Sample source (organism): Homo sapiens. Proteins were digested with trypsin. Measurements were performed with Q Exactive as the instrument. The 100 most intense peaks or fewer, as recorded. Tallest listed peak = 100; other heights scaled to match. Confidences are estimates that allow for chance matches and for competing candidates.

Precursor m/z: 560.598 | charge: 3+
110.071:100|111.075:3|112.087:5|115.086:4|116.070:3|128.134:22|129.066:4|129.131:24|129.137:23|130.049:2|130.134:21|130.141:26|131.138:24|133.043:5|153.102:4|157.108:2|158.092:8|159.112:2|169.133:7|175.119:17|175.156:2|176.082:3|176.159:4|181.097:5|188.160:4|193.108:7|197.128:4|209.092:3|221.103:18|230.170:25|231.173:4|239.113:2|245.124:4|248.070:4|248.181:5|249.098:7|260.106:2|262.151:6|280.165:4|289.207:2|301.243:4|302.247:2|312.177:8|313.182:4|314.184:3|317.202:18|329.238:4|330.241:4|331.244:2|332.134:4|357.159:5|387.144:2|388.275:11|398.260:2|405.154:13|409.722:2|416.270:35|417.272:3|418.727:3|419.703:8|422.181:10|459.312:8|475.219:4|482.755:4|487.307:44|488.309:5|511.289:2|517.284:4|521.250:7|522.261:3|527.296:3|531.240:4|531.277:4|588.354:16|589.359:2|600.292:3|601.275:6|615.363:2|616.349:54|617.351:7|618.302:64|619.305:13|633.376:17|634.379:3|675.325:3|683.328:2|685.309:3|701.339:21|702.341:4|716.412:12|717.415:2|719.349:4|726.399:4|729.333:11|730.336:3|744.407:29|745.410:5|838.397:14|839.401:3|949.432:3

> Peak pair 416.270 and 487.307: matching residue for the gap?
Taking the difference yields 71.037, in agreement with alanine (A), residue mass 71.037.

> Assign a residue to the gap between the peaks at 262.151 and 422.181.
That is a gap of 160.030, so it matches cysteine (C) with carbamidomethylation (residue mass 160.031).

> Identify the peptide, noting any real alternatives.
(+229.16)-SVAEQHT(+79.97)PVC(+57.02)SR, 99%

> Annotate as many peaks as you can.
[(110.071, "immonium H"), (618.302, "y5"), (616.349, "b4"), (487.307, "b3"), (416.270, "b2"), (744.407, "b5"), (130.141, "reporter"), (230.170, "whole tag"), (131.138, "reporter"), (129.131, "reporter"), (129.137, "reporter"), (128.134, "reporter"), (701.339, "y6-H3PO4"), (130.134, "reporter"), (317.202, "b1"), (175.119, "y1"), (588.354, "a4"), (838.397, "y7-H3PO4"), (619.305, "y5 M+1"), (405.154, "y3-NH3"), (716.412, "a5"), (388.275, "a2"), (422.181, "y3"), (158.092, "y1-NH3"), (459.312, "a3"), (419.703, "y7-H3PO4++"), (617.351, "b4 M+1"), (521.250, "y4"), (169.133, "internal-PV-CO"), (262.151, "y2"), (601.275, "y5-NH3"), (133.043, "immonium C(cam)"), (112.087, "immonium R-NH3"), (745.410, "b5 M+1"), (488.309, "b3 M+1"), (357.159, "internal-PVC(+57.02)"), (702.341, "y6-H3PO4 M+1"), (197.128, "internal-PV"), (248.070, "internal-C(+57.02)S"), (531.277, "b8-H3PO4++"), (726.399, "b5-H2O"), (231.173, "whole tag M+1"), (482.755, "b7-H3PO4++"), (245.124, "y2-NH3"), (111.075, "immonium H M+1"), (417.272, "b2 M+1"), (600.292, "y5-H2O"), (839.401, "y7-H3PO4 M+1"), (717.415, "a5 M+1"), (289.207, "a1"), (589.359, "a4 M+1"), (157.108, "y1-H2O"), (260.106, "internal-VC(+57.02)"), (398.260, "b2-H2O")]